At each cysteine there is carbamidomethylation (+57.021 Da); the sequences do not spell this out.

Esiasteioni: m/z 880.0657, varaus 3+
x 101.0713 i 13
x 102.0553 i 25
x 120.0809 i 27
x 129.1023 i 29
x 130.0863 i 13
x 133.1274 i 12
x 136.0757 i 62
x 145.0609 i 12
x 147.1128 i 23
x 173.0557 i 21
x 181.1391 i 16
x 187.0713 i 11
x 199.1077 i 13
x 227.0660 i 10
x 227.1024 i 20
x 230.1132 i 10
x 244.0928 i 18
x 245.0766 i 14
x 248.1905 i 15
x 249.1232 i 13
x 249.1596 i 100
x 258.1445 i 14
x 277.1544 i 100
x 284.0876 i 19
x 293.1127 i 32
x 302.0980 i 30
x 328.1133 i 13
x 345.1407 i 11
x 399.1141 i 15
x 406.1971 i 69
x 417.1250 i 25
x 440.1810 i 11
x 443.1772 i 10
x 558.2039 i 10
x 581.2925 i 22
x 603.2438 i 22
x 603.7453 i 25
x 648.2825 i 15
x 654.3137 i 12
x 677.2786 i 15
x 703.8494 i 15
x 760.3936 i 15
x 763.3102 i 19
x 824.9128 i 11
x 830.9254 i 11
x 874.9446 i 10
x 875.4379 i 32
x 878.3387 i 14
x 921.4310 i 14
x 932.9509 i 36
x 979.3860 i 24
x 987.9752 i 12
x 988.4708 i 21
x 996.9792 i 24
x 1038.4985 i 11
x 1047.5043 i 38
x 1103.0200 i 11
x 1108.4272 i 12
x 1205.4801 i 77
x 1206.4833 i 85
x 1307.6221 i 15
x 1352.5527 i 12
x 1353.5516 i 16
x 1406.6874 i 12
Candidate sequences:
  DGEDQTQDTELVETRPAGDGTFQ[Deamidated]K (0.99)
Error: +2.8 ppm | Intensity explained: 45% | Stretches of unproven order: D1-G2, E13-R15, P16-D19, G20-Q23
Identified fragments: 147.11 (y1+), 581.29 (y5+), 921.43 (y9+), 1307.62 (y12+), 654.31 (y12++), 1406.69 (y13+), 703.85 (y13++), 760.39 (y14++), 824.91 (y15++), 875.44 (y16++), 932.95 (y17++), 996.98 (y18++), 1047.50 (y19++), 173.06 (b2+), 302.10 (b3+), 417.13 (b4+), 129.10 (y1-H2O+), 130.09 (y1-NH3+), 258.14 (y2-H2O+), 406.20 (y3-NH3+), 987.98 (y18-H2O++), 988.47 (y18-NH3++), 1038.50 (y19-H2O++), 1103.02 (y20-NH3++), 284.09 (b3-H2O+), 399.11 (b4-H2O+), 145.06 (a2+), 244.09 (internal AGD), 345.14 (internal DQT), 101.07 (imm(Q)), 102.06 (imm(E)), 120.08 (imm(F))

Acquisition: Organism of origin: Homo sapiens. The sample was digested using trypsin. The fragmentation method was HCD.